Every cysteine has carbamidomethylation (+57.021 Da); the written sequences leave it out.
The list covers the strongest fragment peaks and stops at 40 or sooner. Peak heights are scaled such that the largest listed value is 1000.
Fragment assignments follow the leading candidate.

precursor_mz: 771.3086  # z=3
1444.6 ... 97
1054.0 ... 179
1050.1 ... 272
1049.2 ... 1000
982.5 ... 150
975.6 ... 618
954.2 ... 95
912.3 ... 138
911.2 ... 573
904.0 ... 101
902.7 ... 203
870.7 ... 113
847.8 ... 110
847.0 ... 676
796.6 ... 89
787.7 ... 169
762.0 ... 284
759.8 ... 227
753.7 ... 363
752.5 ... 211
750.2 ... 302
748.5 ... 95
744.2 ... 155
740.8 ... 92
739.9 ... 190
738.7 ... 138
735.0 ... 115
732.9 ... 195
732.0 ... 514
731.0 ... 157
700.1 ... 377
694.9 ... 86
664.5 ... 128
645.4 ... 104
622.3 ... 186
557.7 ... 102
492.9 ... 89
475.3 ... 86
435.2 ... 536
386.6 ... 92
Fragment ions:
* 386.6 = y6++
* 435.2 = y7++
* 475.3 = y4
* 492.9 = y8++
* 557.7 = y9++
* 700.1 = y17+++
* 732.0 = y12++
* 762.0 = b13-H2O++
* 796.6 = y13++
* 847.0 = y14++
* 911.2 = y15++
* 975.6 = y16++
* 1049.2 = y17++
* 1444.6 = y12-H2O
Best match: TNFEQTEGYEEDPHCDNAR 99%
Modified residues: only the fixed ones; Molecular formula: C94H134N28O39S; Explained intensity: 55%; Bond coverage: 11 of 18; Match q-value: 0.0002; Observed mass: 2310.904 Da; Order taken from the database: T1-N2, G8-E10, H14-C15, D16-R19

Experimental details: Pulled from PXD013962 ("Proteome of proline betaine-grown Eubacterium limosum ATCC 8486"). Taxon: Eubacterium limosum. Anaerobic cultures harvested at OD600 0.45; cryogrinding, RIPA and urea/thiourea lysis, TCA precipitation, trypsin digestion; 2D LC (high-pH C18, 8 fractions, then low-pH C18) on Orbitrap Fusion with CID/ETD ion-trap MS2. The sample: strain: ATCC 8486; material: cells; medium: defined medium with 50 mM proline betaine; treatment: growth substrate proline betaine. The proteins had been digested by trypsin. Which instrument? Orbitrap Fusion. MS2 resolution: low (0.5 m/z tolerance).